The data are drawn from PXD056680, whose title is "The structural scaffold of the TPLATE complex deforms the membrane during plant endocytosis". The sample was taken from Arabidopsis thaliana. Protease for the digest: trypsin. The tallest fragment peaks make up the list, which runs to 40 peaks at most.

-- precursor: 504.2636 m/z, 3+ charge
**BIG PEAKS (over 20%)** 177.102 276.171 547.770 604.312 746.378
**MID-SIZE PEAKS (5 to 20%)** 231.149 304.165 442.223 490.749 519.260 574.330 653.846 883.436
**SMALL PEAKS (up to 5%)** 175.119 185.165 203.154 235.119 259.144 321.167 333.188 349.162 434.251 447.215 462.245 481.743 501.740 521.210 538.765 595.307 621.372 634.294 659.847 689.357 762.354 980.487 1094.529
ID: (+57.02)-FVIGGPHGDAGLTGR
Confidence: probable
PTMs: carbamidomethylation on the N-terminus; Precursor mass error: +0.1 ppm; Backbone bonds with an ion: 11 of 14; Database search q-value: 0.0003; Neutral mass: 1509.769 Da; Order not fixed by the main ion series: A10-L12, T13-G14
Ion assignments: 604.31 y13++ | 547.77 y12++ | 177.10 a1 | 276.17 a2 | 746.38 y8 | 653.85 y14++ | 519.26 y11++ | 574.33 y6 | 490.75 y10++ | 304.17 b2 | 442.22 y9++ | 883.44 y9 | 689.36 y7 | 595.31 y13-H2O++ | 481.74 y10-H2O++ | 349.16 internal GGPH | 1094.53 y12 | 333.19 y3 | 175.12 y1 | 538.77 y12-H2O++ | 235.12 internal PH | 980.49 y10